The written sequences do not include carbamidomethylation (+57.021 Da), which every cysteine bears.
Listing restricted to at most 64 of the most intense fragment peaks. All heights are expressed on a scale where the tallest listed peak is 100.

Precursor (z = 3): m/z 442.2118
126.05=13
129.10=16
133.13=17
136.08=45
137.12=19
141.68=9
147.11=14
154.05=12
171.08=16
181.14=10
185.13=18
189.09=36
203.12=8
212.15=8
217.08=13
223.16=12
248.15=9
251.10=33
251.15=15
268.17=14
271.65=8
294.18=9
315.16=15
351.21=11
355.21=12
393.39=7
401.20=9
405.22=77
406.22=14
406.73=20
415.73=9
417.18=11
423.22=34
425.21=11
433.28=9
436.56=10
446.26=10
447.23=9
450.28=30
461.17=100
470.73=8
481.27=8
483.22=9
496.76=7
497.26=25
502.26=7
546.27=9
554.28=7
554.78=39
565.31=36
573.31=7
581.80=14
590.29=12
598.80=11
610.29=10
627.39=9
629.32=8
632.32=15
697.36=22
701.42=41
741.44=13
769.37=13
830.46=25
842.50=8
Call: SEDYEK[+8.0142]DK[+8.0142]ER[+10.0083], very strong, 99%
Mods: a heavy SILAC label on K6, a heavy SILAC label on K8 and a heavy SILAC label on R10
Calculated monoisotopic mass: 1323.6153 Da
Precursor mass error: -1.3 ppm
From protein: PHD finger protein 3 (PHF3, Q92576)
Residues whose order the peaks leave open: S1-E2, K8-E9
Ion assignments: 136.08 immonium Y; 701.42 y5; 554.78 y8^2; 565.31 y4; 189.09 a2; 450.28 y3; 830.46 y6; 497.26 y7^2; 406.73 y6-18^2; 185.13 y1; 217.08 b2; 351.21 y5^2; 610.29 y9-18^2; 415.73 y6^2; 546.27 y8-17^2

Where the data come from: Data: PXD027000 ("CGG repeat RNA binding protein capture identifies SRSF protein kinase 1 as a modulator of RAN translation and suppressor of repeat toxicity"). Sample source (organism): Homo sapiens. Experimental condition: strain: HEK293T; material: cells; extract: FLAG pull-down of PP7-tagged RNA. Proteolysis was carried out with trypsin. MS/MS on Orbitrap Fusion, fragmentation by HCD.